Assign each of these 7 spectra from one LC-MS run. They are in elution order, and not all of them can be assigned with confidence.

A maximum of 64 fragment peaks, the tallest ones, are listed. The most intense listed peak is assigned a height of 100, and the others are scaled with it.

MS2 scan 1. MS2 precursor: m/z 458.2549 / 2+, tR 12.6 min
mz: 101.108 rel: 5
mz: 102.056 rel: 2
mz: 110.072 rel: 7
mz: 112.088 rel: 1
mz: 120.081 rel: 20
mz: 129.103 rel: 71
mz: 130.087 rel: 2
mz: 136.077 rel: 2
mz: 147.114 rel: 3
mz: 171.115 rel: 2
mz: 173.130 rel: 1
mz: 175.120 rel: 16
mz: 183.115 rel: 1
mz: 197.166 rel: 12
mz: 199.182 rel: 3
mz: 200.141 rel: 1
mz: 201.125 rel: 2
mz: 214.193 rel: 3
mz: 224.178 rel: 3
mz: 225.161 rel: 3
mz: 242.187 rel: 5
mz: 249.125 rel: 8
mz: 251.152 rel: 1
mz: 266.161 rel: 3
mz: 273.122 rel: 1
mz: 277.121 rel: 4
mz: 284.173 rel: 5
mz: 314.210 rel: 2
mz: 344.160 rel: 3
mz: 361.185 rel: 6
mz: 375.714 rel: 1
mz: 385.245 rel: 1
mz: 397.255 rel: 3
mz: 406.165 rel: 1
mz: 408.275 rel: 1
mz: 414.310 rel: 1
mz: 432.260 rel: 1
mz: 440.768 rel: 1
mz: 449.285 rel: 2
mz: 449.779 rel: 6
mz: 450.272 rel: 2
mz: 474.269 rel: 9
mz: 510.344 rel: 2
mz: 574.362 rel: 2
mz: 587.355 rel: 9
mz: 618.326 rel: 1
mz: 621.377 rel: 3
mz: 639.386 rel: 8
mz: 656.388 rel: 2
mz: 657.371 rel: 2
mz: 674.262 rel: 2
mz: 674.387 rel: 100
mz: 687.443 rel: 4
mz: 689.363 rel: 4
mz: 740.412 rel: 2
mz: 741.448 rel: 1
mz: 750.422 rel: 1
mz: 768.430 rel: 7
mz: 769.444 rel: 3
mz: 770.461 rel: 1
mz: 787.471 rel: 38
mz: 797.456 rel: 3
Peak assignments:
* 147.11 = y1 +K
* 284.17 = y2 +H
* 397.26 = y3 +L
* 510.34 = y4 +I
* 639.39 = y5 +E
* 768.43 = y6 +E
* 277.12 = b2 +FE
* 406.17 = b3 +E
* 129.10 = y1-18
* 130.09 = y1-17
* 266.16 = y2-18
* 621.38 = y5-18
* 750.42 = y6-18
* 375.71 = y6-18^2
* 249.13 = a2
* 101.11 = immonium K
* 102.06 = immonium E
* 110.07 = immonium H
* 120.08 = immonium F
Plausible peptides: {"FEEILHK": 0.99}
Likely co-fragmented peptide: KISLIADR, 2+, precursor 458.29. Ions: y1 175.12, b2 242.19, y3 361.19, y4 474.27, y5 587.36, y6 674.39, y7 787.47

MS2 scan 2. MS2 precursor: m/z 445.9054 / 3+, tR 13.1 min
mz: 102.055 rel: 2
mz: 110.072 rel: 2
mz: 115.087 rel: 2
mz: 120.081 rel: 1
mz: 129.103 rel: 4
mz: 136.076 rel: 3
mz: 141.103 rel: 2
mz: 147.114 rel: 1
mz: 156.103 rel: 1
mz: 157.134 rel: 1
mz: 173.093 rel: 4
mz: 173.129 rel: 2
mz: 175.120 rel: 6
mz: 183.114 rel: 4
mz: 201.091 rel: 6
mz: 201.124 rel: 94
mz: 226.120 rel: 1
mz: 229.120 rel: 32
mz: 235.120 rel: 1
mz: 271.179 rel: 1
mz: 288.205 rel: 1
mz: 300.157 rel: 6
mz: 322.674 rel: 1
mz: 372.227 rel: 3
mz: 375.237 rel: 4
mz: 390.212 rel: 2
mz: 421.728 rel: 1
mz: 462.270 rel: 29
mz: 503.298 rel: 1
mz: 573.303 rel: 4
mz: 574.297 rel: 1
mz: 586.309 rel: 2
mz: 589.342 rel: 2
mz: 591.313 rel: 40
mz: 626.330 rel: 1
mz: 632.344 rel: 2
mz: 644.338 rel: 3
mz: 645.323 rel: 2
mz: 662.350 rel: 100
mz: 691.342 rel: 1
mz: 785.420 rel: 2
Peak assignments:
* 147.11 = y1 +K
* 372.23 = y3 +PQ
* 201.12 = b2 +SL
* 589.34 = b5 +KPY
* 129.10 = y1-18
* 235.12 = y4-18^2
* 183.11 = b2-18
* 173.13 = a2
* 136.08 = immonium Y
Plausible peptides: {"SLKPYPYDPQK": 0.50, "another sequence or form": 0.50}

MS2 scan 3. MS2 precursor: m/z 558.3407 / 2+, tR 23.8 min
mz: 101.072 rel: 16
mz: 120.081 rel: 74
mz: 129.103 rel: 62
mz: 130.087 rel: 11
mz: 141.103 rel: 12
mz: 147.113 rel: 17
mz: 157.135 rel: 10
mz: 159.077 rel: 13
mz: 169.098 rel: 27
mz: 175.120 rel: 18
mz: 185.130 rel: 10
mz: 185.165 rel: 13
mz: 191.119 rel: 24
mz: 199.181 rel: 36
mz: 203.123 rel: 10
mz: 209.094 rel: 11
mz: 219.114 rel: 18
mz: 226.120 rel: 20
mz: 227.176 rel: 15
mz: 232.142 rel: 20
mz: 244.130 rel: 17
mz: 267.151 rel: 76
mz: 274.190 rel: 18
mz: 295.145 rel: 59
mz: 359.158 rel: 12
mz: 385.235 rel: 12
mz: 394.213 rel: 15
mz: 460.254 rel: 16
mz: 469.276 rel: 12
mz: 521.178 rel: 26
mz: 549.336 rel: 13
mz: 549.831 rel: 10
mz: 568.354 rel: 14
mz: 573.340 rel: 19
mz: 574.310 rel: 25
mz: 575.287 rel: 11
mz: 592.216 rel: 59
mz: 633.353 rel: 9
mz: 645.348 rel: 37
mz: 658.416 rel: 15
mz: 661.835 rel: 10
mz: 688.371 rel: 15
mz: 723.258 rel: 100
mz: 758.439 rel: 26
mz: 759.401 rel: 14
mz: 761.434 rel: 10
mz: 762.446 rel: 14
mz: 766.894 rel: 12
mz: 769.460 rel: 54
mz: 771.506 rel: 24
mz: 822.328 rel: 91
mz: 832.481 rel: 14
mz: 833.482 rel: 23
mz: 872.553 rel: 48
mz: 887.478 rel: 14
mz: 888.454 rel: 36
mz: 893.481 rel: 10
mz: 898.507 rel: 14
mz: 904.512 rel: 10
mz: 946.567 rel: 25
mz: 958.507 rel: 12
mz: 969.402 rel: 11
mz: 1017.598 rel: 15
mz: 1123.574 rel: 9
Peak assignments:
* 147.11 = y1 +K
* 658.42 = y6
* 771.51 = y7 +L
* 872.55 = y8 +T
* 244.13 = b2 +DK
* 129.10 = y1-18
* 130.09 = y1-17
* 226.12 = b2-18
* 549.34 = p-18^2
* 549.83 = p-17^2
Plausible peptides: {"DKTLEVLGLK": 0.90}
Likely co-fragmented peptide: SAAEIAGWGVR, 2+, precursor 558.79. Ions: b2 159.08, y1 175.12, y2 274.19, b4 359.16, y5 574.31, y6 645.35, y7 758.44, y8 887.48

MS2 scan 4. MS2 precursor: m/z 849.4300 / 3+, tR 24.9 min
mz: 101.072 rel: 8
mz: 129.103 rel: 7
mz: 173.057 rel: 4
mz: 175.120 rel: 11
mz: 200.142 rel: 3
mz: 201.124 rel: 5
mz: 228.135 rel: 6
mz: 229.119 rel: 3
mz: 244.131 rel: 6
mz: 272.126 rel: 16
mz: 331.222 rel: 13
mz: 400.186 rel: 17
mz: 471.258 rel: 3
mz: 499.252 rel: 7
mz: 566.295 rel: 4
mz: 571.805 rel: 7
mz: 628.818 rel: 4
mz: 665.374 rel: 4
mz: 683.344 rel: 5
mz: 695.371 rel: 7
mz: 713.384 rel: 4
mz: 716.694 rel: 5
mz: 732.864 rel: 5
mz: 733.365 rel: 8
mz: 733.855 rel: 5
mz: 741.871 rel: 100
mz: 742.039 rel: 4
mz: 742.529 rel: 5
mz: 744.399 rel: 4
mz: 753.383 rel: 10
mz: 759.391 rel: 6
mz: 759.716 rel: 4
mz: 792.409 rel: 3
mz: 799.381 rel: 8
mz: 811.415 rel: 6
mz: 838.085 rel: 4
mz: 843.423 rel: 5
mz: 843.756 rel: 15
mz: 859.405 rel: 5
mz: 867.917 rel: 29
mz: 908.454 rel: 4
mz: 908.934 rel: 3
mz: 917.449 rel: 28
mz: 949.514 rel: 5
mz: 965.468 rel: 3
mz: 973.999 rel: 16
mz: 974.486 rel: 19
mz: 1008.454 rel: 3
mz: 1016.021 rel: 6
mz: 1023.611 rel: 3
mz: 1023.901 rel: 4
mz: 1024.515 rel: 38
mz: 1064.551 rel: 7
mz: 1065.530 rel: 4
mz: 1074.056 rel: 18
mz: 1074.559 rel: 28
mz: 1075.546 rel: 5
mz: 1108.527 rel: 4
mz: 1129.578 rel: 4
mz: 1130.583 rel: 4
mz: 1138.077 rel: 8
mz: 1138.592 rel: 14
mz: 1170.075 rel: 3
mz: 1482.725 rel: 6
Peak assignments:
* 175.12 = y1 +R
* 331.22 = y2 +R
* 571.81 = y9^2
* 628.82 = y10^2 +N
* 1482.73 = y12 +PE
* 741.87 = y12^2
* 799.38 = y13^2 +D
* 867.92 = y14^2 +H
* 917.45 = y15^2 +V
* 974.00 = y16^2 +L
* 1024.52 = y17^2 +T
* 1074.06 = y18^2 +V
* 1138.08 = y19^2 +Q
* 173.06 = b2 +DG
* 272.13 = b3 +V
* 400.19 = b4 +Q
* 499.25 = b5 +V
* 713.38 = b7 +TL
* 949.51 = b9 +VH
* 1064.55 = b10 +D
* 1108.53 = b20^2
* 744.40 = y6-17
* 732.86 = y12-18^2
* 733.37 = y12-17^2
* 859.41 = y14-17^2
* 908.45 = y15-18^2
* 908.93 = y15-17^2
* 965.47 = y16-17^2
* 1016.02 = y17-17^2
* 1065.53 = y18-17^2
* 1129.58 = y19-17^2
* 695.37 = b7-18
* 244.13 = a3
* 471.26 = a5
* 843.42 = p-18^3
* 843.76 = p-17^3
* 200.14 = internal VQ-28
* 201.12 = internal VT
* 228.14 = internal VQ
* 229.12 = internal LD
* 101.07 = immonium Q
* 1074.56 = y18^2 iso1
Plausible peptides: {"DGVQVTLVHDPENPHFMALDRR": 0.99}

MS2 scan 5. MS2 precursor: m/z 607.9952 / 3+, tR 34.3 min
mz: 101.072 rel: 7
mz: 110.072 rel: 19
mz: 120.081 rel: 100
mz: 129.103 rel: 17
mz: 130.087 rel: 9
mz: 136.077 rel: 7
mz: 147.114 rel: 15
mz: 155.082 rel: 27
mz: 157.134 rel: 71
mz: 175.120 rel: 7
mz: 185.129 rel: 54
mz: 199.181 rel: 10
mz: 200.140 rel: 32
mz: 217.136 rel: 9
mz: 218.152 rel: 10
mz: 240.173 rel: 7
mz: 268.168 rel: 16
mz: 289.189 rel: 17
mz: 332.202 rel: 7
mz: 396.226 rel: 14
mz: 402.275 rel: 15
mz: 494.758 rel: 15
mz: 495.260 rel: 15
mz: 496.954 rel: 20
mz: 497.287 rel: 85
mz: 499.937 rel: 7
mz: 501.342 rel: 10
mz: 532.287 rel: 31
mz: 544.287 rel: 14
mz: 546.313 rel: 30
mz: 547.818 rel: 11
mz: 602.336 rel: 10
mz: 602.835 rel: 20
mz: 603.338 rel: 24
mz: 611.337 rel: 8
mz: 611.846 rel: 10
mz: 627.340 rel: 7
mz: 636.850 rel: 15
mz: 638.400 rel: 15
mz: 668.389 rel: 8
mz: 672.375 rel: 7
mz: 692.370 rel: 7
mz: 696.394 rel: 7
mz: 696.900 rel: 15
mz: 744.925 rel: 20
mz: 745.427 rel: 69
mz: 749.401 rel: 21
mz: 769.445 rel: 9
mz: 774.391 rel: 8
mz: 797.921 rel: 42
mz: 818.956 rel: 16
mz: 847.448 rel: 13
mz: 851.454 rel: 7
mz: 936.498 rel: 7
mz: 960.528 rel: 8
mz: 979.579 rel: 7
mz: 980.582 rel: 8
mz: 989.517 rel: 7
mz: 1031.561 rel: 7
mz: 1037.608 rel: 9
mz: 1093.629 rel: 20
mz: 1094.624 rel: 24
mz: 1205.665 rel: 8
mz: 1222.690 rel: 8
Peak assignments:
* 175.12 = y1 +R
* 936.50 = y7
* 627.34 = y10^2 +GFL
* 749.40 = y12^2 +PF
* 499.94 = y12^3
* 797.92 = y13^2 +P
* 532.29 = y13^3
* 1031.56 = y8-18
* 200.14 = a2
* 101.07 = immonium Q
* 120.08 = immonium F
* 136.08 = immonium Y
Plausible peptides: {"NLPPFGFLDYNKLQR": 0.90}
Likely co-fragmented peptide: AIFPGIQGGPLMHVIAAK, 3+, precursor 607.35. Ions: y1 147.11, b2 185.13, y2 218.15, y3 289.19, b3 332.20, y4 402.28, y5 501.34, y6 638.40, y7 769.45, y9 979.58, y11 1093.63

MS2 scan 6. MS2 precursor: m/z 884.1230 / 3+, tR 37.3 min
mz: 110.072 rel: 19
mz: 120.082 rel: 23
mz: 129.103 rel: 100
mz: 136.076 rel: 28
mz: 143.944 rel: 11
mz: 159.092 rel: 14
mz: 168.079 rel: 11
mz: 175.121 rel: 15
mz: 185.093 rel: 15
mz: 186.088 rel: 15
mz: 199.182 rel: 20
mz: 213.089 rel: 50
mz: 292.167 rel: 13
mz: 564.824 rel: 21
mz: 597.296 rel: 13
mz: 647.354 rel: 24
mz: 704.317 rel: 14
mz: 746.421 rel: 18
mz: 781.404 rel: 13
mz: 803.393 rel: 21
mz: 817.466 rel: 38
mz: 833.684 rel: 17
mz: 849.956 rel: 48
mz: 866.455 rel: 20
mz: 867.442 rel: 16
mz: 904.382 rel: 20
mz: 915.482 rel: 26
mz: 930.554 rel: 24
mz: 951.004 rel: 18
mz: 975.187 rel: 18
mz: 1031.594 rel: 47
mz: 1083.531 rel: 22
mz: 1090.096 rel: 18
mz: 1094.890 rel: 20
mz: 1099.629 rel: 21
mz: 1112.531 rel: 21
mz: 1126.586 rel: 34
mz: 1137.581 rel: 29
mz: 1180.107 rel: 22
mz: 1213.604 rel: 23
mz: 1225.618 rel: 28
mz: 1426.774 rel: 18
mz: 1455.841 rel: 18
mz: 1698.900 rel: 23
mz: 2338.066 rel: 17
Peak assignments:
* 647.35 = y5
* 746.42 = y6 +V
* 817.47 = y7 +A
* 930.55 = y8 +L
* 1031.59 = y9 +T
* 1455.84 = y13
* 1180.11 = y21^2
* 292.17 = b2 +YK
* 704.32 = b12^2
* 129.10 = y1-18
* 110.07 = immonium H
* 120.08 = immonium F
* 136.08 = immonium Y
Plausible peptides: {"YKPDEFSVNDPDLVTLAVSHYIK": 0.90}

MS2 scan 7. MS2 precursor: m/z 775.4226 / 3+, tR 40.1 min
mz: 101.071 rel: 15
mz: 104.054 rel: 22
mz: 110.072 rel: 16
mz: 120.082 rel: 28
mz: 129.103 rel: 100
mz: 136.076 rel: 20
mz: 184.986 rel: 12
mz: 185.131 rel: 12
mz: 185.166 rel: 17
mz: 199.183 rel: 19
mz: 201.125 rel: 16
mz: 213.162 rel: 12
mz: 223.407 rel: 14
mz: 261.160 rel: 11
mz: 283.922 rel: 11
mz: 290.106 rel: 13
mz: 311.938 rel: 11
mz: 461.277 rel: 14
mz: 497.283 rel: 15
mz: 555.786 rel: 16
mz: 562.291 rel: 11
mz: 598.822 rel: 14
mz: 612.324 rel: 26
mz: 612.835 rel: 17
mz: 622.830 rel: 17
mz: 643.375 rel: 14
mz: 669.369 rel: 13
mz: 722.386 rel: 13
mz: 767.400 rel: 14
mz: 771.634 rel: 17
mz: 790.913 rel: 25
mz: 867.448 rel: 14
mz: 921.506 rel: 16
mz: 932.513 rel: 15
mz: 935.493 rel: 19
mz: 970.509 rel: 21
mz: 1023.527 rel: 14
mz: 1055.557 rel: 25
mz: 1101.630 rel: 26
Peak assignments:
* 261.16 = y2 +NK
* 461.28 = y4 +TV
* 1101.63 = y10
* 555.79 = b11^2
* 612.32 = b12^2 +I
* 790.91 = b15^2 +LDE
* 932.51 = b18^2 +IGI
* 129.10 = y1-18
* 867.45 = b17-17^2
* 110.07 = immonium H
Plausible peptides: {"SKGLSGKDAEHILDEIGITVNK": 0.60, "another sequence or form": 0.40}

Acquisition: The specimen is from Acididesulfobacillus acetoxydans. Recorded for this sample: strain: DSM 29876; material: cells; medium: anoxic basal medium with glycerol and yeast extract; time: mid-exponential phase; treatment: nitrate as electron acceptor (20 mM nitrate). The peptides come from proteins digested with trypsin. Instrument: Orbitrap Exploris 480; fragmentation: HCD.